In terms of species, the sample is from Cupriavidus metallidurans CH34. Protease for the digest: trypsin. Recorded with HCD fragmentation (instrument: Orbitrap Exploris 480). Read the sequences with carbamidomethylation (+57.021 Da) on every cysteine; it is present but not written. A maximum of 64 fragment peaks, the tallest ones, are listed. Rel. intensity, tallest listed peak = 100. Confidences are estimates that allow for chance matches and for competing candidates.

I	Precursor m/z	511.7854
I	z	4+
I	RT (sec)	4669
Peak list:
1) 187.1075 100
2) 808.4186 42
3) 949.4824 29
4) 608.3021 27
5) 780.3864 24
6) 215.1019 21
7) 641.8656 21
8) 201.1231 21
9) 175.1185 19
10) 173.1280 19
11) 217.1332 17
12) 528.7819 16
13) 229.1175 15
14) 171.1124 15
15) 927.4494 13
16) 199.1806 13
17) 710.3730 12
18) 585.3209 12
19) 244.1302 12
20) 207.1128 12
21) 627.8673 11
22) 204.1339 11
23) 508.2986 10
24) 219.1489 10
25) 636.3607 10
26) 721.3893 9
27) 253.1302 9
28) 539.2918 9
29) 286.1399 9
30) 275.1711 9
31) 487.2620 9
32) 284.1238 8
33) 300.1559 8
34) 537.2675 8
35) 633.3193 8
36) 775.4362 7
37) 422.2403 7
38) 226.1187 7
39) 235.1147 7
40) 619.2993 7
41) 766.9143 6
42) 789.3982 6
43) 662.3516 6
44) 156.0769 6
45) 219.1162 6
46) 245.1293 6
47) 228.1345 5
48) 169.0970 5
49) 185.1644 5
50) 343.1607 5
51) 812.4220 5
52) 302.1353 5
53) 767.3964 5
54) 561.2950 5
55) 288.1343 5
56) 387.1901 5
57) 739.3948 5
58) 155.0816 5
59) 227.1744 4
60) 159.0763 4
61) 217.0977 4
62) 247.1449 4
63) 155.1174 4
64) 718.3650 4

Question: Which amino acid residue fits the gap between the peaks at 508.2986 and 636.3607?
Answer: Difference 128.0621, in line with glutamine (Q) (residue mass 128.0586).

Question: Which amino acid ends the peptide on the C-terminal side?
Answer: R (arginine).

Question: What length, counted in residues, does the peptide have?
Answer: 19 residues.

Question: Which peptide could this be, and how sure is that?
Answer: VADLLIGGLDKPTDQPVHR, firm

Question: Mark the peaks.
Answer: 949.48 is y8, 175.12 is y1, 171.11 is b2, 710.37 is y13^2+, 508.30 is y4, 636.36 is y5, 539.29 is y9^2+, 286.14 is b3, 766.91 is y14^2+

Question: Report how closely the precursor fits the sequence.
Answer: Expected m/z 511.7851; deviation +0.6 ppm.

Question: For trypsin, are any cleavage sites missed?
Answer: Count: 0.

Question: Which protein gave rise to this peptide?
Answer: Response regulator, NarL-family (Rmet_0090, Q1LSA0), residues 129 to 147.

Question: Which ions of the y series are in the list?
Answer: y1, y4, y5, y8, y9, y13 and y14.